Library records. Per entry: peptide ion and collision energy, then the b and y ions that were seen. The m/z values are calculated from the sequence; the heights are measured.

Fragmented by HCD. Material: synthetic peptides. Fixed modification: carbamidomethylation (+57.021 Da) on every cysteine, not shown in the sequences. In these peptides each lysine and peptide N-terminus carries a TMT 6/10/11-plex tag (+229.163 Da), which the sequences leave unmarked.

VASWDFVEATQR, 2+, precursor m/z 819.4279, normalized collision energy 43
> 175.119 65 y1
> 303.178 12 y2
> 329.239 67 b1
> 400.276 35 b2
> 404.225 9 y3
> 475.262 45 y4
> 487.308 30 b3
> 604.305 9 y5
> 673.387 7 b4
> 703.373 8 y6
> 788.414 100 b5
> 850.442 52 y7
> 935.482 37 b6
> 965.469 8 y8
> 1034.551 9 b7
> 1151.548 6 y9
> 1163.593 7 b8
> 1238.580 7 y10
> 1309.617 12 y11

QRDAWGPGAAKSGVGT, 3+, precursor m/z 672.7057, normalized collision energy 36
> 120.066 7 y1
> 177.087 10 y2
> 257.669 6 b2(2+)
> 276.155 1 y3
> 315.182 100 b3(2+)
> 350.701 17 b4(2+)
> 358.229 9 b1
> 420.209 2 y5
> 443.740 18 b5(2+)
> 472.251 37 b6(2+)
> 514.330 4 b2
> 520.777 13 b7(2+)
> 537.311 21 y10(2+)
> 549.288 29 b8(2+)
> 565.822 6 y11(2+)
> 584.807 22 b9(2+)
> 620.325 14 b10(2+)
> 629.357 18 b3
> 700.394 8 b4
> 777.467 15 y6
> 798.954 8 b11(2+)
> 829.944 5 y15(2+)
> 842.470 12 b12(2+)
> 848.504 19 y7
> 870.981 11 b13(2+)
> 886.473 12 b5
> 919.541 8 y8
> 920.515 6 b14(2+)
> 943.495 18 b6
> 949.026 2 b15(2+)
> 976.562 12 y9
> 1073.615 11 y10
> 1097.569 2 b8
> 1130.637 9 y11
> 1168.606 2 b9
> 1239.643 4 b10
> 1316.716 2 y12
> 1387.753 4 y13

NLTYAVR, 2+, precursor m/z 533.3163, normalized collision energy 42
> 175.119 100 y1
> 274.187 7 y2
> 344.213 36 b1
> 345.224 9 y3
> 457.297 39 b2
> 508.288 8 y4
> 558.345 56 b3
> 609.336 8 y5
> 721.408 47 b4
> 722.420 31 y6
> 792.445 37 b5